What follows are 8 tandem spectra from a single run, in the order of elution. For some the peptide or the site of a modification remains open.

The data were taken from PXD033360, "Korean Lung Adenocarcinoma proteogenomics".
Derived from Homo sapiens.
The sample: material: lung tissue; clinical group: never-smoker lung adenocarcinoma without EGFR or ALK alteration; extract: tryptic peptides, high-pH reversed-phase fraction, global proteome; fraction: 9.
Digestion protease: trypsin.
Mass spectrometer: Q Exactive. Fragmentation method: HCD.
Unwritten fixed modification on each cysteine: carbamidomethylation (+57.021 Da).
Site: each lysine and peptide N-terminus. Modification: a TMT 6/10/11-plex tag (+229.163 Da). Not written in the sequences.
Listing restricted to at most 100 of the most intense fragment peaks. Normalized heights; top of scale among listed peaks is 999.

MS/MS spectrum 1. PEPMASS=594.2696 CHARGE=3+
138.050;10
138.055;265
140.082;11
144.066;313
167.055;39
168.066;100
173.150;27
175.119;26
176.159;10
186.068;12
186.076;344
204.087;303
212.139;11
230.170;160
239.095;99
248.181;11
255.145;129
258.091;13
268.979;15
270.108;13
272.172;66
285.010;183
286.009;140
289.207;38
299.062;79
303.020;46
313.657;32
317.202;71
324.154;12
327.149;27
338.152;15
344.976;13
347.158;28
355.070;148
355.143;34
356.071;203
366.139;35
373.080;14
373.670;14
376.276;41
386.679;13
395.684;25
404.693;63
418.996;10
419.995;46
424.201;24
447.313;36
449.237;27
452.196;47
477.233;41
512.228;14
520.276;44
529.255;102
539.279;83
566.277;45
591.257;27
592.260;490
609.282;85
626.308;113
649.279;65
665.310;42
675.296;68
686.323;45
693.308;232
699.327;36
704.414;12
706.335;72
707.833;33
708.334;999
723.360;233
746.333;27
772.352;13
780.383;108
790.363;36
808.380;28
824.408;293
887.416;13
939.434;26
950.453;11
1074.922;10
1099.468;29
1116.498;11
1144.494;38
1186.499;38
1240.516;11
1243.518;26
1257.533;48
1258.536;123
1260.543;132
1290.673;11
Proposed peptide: SCDTPPPCPR plus O-linked sugar of composition HexNAc1Hex1 (+365.132 Da), site not determined
ID confidence: 90%
Interpreted peaks:
ion	m/z
y1	175.119
y2	272.172
y4	529.255
y5	626.308
y5^2	313.657
y6	723.360
y7	824.408
y8	939.434
y9	1099.468
b1	317.202
b2	477.233
b3	592.260
b4	693.308
b5	790.363
b6	887.416
b8	1144.494
y2-NH3	255.145
y4-NH3	512.228
y5-NH3	609.282
y6-NH3	706.335
b4-H2O	675.296
b5-H2O	772.352
a1	289.207
a2	449.237
a4	665.310
a8	1116.498
HexNAc fragment	138.055
HexNAc fragment	144.066
HexNAc-2H2O	168.066
HexNAc-H2O	186.076
HexNAc	204.087
HexHexNAc	366.139
Y0^2	708.334
internal-PC	258.091
internal-PPC	355.143
internal-PPPC	452.196
whole tag	230.170

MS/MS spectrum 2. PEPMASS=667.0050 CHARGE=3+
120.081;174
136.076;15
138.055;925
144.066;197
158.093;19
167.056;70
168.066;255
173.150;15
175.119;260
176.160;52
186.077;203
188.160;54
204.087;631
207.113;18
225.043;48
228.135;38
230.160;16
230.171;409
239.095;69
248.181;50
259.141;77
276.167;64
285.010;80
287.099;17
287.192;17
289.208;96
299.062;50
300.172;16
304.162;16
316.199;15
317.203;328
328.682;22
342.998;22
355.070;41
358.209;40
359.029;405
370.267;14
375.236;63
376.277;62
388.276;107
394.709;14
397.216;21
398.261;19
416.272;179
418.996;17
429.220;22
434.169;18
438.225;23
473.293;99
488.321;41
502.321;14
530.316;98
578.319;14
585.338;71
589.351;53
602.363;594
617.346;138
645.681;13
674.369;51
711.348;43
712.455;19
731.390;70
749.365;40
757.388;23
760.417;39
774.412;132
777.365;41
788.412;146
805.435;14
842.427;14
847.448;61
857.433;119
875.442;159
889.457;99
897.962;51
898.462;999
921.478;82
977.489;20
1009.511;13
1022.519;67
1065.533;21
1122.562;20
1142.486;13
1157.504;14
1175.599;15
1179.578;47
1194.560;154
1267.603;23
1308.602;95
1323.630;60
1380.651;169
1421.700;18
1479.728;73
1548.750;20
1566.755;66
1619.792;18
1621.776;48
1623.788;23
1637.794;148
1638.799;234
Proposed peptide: SVGGSGGGSFGDNLVTR and O-linked sugar of composition HexNAc1 (+203.079 Da), position not fixed by the fragments
ID confidence: 90%
Interpreted peaks:
ion	m/z
y1	175.119
y2	276.167
y3	375.236
y4	488.321
y5	602.363
y7	774.412
y8	921.478
y10	1065.533
y11	1122.562
y12	1179.578
y14	1323.630
y15	1380.651
y16	1479.728
b1	317.203
b2	416.272
b3	473.293
b4	530.316
b5	617.346
b6	674.369
b7	731.390
b8	788.412
b9	875.442
b10	1022.519
b12	1194.560
b13	1308.602
b14	1421.700
y1-NH3	158.093
y2-NH3	259.141
y3-NH3	358.209
y5-NH3	585.338
y7-NH3	757.388
b2-H2O	398.261
b9-H2O	857.433
a1	289.208
a2	388.276
a4	502.321
a5	589.351
a8	760.417
a9	847.448
HexNAc fragment	138.055
HexNAc fragment	144.066
HexNAc-2H2O	168.066
HexNAc-H2O	186.077
HexNAc	204.087
Y0^2	898.462
internal-NL	228.135
internal-GDN	287.099
internal-FGDN	434.169
imm F	120.081
whole tag	230.171

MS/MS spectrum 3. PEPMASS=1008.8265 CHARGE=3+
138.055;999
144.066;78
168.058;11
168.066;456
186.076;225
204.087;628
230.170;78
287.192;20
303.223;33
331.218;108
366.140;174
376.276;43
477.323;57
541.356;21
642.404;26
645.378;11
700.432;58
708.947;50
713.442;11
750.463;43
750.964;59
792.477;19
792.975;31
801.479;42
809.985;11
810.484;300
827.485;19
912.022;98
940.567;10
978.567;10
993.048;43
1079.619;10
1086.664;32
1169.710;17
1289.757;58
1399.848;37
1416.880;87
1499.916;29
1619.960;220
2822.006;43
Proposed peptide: TPLTANITK with an N-glycan of about 1607 Da, composition not settled, taking the precursor as the M+1 isotope peak
ID confidence: 90%
Interpreted peaks:
ion	m/z
y1	376.276
y2	477.323
y8	1086.664
b1	331.218
b3	541.356
b4	642.404
b5	713.442
b6	827.485
b7	940.567
y3-NH3^2	287.192
a1	303.223
HexNAc fragment	138.055
HexNAc fragment	144.066
HexNAc-2H2O	168.066
HexNAc-H2O	186.076
HexNAc	204.087
HexHexNAc	366.140
Y0^2	708.947
Y1^2	810.484
Y2^2	912.022
Y3^2	993.048
Y0	1416.880
Y1	1619.960
whole tag	230.170

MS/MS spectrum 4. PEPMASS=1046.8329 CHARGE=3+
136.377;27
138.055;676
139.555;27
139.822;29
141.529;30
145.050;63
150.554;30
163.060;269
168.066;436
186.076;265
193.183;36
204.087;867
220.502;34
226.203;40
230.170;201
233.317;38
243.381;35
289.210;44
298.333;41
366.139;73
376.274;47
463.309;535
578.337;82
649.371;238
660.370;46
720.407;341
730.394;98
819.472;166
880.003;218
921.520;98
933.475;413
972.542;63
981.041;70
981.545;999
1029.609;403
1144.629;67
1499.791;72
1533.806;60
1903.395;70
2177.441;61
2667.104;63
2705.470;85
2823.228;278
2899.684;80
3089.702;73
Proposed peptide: LN[Glycan:HexNAc2Hex6]GTDPIVAADSK isolated at M+1
ID confidence: 90%
Modifications: an N-glycan of composition HexNAc2Hex6 on N2
Molecular formula: C123[13C]8H219N19[15N]2O65
Explained intensity: 72%
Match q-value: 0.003
Order not shown by the fragments: L1-T4, P6-I7
Interpreted peaks:
ion	m/z
y1	376.274
y2	463.309
y3	578.337
y4	649.371
y5	720.407
y6	819.472
y8	1029.609
y9	1144.629
b5	730.394
HexNAc fragment	138.055
HexNAc-2H2O	168.066
HexNAc-H2O	186.076
HexNAc	204.087
HexHexNAc	366.139
Y0^2	880.003
Y1^2	981.545
whole tag	230.170

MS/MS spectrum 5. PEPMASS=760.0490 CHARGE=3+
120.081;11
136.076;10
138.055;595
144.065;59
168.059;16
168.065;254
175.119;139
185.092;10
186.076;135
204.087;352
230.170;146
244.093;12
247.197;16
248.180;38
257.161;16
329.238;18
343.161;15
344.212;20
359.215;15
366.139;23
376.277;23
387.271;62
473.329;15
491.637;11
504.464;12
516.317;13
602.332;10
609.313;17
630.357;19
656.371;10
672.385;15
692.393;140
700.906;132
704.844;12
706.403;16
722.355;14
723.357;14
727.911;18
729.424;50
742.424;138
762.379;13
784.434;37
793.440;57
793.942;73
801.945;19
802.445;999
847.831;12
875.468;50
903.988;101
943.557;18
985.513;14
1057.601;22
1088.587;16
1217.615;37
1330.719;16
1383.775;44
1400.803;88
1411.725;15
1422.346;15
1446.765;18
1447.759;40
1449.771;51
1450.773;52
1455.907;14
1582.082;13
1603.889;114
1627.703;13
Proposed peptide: N[Glycan:HexNAc2Hex2Fuc1]NTIVNELVR isolated at M+1
ID confidence: 90%
Modifications: an N-glycan of composition HexNAc2Hex2Fuc1 on N1
Molecular formula: C91[13C]4H162N19[15N]O43
Explained intensity: 75%
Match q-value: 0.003
Order not shown by the fragments: T3-I4, L8-V9
Interpreted peaks:
ion	m/z
y1	175.119
y3	387.271
y4	516.317
y5	630.357
y6	729.424
y8	943.557
y9	1057.601
b1	344.212
b4	672.385
y2-NH3	257.161
HexNAc fragment	138.055
HexNAc fragment	144.065
HexNAc-2H2O	168.065
HexNAc-H2O	186.076
HexNAc	204.087
HexHexNAc	366.139
Y0^2	700.906
Y1^2	802.445
Y1+Fuc^2	875.468
Y2^2	903.988
Y0	1400.803
Y1	1603.889
internal-NE	244.093
internal-VNE	343.161
whole tag	230.170

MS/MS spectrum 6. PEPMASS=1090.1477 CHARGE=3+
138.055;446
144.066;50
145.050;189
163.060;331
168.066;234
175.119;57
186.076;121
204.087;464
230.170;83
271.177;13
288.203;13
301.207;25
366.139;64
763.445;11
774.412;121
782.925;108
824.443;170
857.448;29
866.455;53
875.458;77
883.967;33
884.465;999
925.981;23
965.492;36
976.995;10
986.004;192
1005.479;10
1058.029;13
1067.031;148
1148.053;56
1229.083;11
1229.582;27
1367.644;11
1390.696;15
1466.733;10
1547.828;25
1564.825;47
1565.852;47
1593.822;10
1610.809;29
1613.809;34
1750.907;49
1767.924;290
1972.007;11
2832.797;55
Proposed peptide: AN[Glycan:HexNAc2Hex8]NSWFQSILR isolated at M+1
ID confidence: 90%
Modifications: an N-glycan of composition HexNAc2Hex8 on N2
Molecular formula: C132[13C]4H216N21[15N]O69
Explained intensity: 71%
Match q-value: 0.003
Order not shown by the fragments: N2-W5, F6-I9
Interpreted peaks:
ion	m/z
y1	175.119
y2	288.203
y6	763.445
b1	301.207
y2-NH3	271.177
HexNAc fragment	138.055
HexNAc fragment	144.066
HexNAc-2H2O	168.066
HexNAc-H2O	186.076
HexNAc	204.087
HexHexNAc	366.139
Y0^2	782.925
Y1^2	884.465
Y2^2	986.004
Y3^2	1067.031
Y4^2	1148.053
Y5^2	1229.083
Y0	1564.825
Y1	1767.924
whole tag	230.170
Y5^2 isotope	1229.582

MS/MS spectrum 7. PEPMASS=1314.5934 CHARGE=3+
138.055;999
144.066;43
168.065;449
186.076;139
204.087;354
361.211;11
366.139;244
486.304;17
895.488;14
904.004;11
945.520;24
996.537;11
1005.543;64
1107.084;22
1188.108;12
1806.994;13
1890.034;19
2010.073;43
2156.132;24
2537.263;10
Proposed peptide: unidentified

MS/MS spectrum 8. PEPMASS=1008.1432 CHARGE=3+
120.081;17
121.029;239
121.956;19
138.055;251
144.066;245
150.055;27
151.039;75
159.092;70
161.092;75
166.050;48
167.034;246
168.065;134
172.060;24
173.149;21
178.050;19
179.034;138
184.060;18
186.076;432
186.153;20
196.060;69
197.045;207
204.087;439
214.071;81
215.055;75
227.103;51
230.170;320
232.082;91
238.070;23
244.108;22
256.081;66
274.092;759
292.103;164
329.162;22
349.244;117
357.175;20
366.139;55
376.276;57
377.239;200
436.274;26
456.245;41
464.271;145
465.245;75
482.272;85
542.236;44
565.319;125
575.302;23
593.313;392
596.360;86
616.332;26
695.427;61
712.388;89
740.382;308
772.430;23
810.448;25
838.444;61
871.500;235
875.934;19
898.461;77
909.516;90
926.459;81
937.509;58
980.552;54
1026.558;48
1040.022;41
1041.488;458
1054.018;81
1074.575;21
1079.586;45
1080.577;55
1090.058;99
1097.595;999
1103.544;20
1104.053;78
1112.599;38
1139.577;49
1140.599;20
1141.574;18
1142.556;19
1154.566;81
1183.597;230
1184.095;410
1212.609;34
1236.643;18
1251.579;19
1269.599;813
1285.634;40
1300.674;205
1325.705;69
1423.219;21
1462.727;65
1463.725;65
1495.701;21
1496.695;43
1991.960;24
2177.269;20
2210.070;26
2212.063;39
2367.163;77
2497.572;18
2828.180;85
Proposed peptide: FSEFWDLDPEVRPTSAVAA with O-linked sugar of composition HexNAc1Hex1NeuAc1 (+656.228 Da) (unlocalised)
ID confidence: 90%
Interpreted peaks:
ion	m/z
y2	161.092
y7	616.332
y8	772.430
y9	871.500
y11	1097.595
y13	1325.705
b1	377.239
b2	464.271
b3	593.313
b4	740.382
b5	926.459
b6	1041.488
b7	1154.566
b8	1269.599
b10	1495.701
b12^2	875.934
b16^2	1054.018
b17^2	1103.544
y11-H2O	1079.586
y11-NH3	1080.577
b3-H2O	575.302
b8-H2O	1251.579
a1	349.244
a2	436.274
a3	565.319
a4	712.388
a5	898.461
HexNAc fragment	138.055
HexNAc fragment	144.066
HexNAc-2H2O	168.065
HexNAc-H2O	186.076
HexNAc	204.087
NeuAc-H2O	274.092
NeuAc	292.103
HexHexNAc	366.139
Y0^2	1183.597
internal-PE	227.103
internal-PTSA	357.175
internal-PTSAV	456.245
internal-PEVR	482.272
imm F	120.081
imm W	159.092
whole tag	230.170
Y0^2 isotope	1184.095